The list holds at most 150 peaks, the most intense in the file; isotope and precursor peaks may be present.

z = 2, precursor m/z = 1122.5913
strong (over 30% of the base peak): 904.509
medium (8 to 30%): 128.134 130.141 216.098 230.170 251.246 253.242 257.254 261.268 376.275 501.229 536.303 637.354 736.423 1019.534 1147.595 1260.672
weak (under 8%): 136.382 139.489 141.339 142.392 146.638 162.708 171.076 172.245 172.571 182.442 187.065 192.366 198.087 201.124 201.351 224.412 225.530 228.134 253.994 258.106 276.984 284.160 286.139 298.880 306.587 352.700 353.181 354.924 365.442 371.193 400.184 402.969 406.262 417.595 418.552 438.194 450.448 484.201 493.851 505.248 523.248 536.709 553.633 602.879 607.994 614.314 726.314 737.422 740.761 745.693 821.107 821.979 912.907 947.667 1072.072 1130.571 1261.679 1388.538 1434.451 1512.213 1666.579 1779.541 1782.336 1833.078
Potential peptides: {"TNLGDIEQLLQDPAVTC(cam)K(tmt)": "very strong"}
Modifications: carbamidomethylation on C17 and a TMT 6/10/11-plex tag on K18
Monoisotopic mass: 2243.1670 Da
Share of listed intensity explained: 60%
Cleavages seen: 12 of 17
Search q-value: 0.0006
Source protein: C-type lectin domain-containing protein (MGAL_10B066371, A0A8B6DQ42)
Location: 32-49
Measured neutral mass: 2243.168 Da
Order not fixed by the main ion series: L3-D5, E7-L9, P13-A14
What each peak is: y6 at 904.509; y3 at 637.354; y9 at 1260.672; b2 at 216.098; y4 at 736.423; y7 at 1019.534; y8 at 1147.595; whole tag at 230.170; y1 at 376.275; b5 at 501.229; y2 at 536.303; reporter at 130.141; reporter at 128.134; y8-NH3 at 1130.571; b6 at 614.314; LGD internal at 286.139; b5-NH3 at 484.201; y17²⁺ at 1072.072; IEQ-H2O internal at 353.181; IEQ internal at 371.193; NLGD internal at 400.184; VT internal at 201.124; NL internal at 228.134; EQ internal at 258.106; b2-H2O at 198.087; y9 M+1 at 1261.679; y4 M+1 at 737.422

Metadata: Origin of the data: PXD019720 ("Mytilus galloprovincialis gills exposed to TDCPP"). Sample species: Mytilus galloprovincialis. Conditions of this sample: run type: fraction series; material: gills; mixed conditions: control, solvent control (acetone) and TDCPP 10 µg/L at 7 and 28 days; extract: high pH reversed-phase peptide fraction; fraction: fraction 4. Proteolysis: trypsin. The mass spectrometer was LTQ Orbitrap Elite.